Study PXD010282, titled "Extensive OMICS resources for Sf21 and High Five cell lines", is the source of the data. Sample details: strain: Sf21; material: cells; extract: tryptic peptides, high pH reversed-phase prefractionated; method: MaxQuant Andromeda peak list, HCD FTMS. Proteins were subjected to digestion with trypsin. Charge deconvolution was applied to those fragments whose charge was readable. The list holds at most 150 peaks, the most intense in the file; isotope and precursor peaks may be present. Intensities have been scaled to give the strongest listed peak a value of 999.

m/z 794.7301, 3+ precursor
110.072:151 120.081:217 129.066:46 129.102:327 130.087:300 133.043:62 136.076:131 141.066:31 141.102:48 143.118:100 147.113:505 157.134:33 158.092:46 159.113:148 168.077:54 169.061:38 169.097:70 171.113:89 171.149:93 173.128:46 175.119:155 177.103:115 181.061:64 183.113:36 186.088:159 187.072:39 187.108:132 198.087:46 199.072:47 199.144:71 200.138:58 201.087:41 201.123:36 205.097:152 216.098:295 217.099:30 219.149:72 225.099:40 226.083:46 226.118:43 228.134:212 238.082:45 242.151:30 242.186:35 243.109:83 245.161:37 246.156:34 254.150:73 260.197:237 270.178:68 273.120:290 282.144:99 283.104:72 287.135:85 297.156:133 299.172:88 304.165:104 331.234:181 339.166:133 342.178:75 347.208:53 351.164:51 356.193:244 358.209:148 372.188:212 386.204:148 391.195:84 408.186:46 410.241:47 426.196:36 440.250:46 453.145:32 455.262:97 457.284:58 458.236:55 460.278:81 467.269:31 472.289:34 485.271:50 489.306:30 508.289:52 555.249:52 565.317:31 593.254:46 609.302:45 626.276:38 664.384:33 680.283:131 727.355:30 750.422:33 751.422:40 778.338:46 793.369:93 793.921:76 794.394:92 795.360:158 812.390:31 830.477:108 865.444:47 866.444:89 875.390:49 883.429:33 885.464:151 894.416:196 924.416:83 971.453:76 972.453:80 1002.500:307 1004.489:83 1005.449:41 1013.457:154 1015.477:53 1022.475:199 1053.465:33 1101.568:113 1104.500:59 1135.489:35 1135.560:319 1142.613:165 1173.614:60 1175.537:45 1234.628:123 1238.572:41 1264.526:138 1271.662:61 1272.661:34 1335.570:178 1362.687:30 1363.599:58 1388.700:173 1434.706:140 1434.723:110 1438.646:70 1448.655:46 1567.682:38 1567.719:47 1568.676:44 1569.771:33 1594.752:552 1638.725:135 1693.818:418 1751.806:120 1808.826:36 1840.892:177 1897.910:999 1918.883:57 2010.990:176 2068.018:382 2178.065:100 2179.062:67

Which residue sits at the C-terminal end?
Lysine, written K.

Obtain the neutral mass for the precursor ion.
Applying (m/z − 1.00728) × 3 yields 2381.168 Da.

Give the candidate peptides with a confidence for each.
VSQGIGFVC[Carbamidomethyl]YETRPQAEEAIK
Reliability: very high
Next best: nothing close

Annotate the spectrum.
147.113 y1, 260.197 y2, 331.234 y3, 460.278 y4, 885.464 y8, 1142.613 y10, 1271.662 y11, 1434.723 y12, 1693.818 y14, 1840.892 y15, 1897.910 y16, 2010.990 y17, 2068.018 y18, 187.108 b2, 372.188 b4, 485.271 b5, 129.102 y1-H2O, 130.087 y1-NH3, 242.186 y2-H2O, 2178.065 y19-H2O, 169.097 b2-H2O, 297.156 b3-H2O, 159.113 a2, 143.118 int(GI-CO), 158.092 int(QG-CO), 171.113 int(GI), 177.103 int(GF-CO), 186.088 int(QG), 198.087 int(SQ-H2O), 201.087 int(AE), 205.097 int(GF), 216.098 int(SQ), 226.118 int(PQ), 228.134 int(GIG), 273.120 int(SQG), 299.172 int(QGI), 304.165 int(GFV), 356.193 int(QGIG), 386.204 int(SQGI), 426.196 int(PQAE), 453.145 int(C[Carbamidomethyl]YE), 626.276 int(PQAEEA), 120.081 F immonium, 133.043 C(cam) immonium, 136.076 Y immonium, 217.099 int(SQ) 13C, 1272.661 y11 13C, 2179.062 y19-H2O 13C

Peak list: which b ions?
b2, b4 and b5.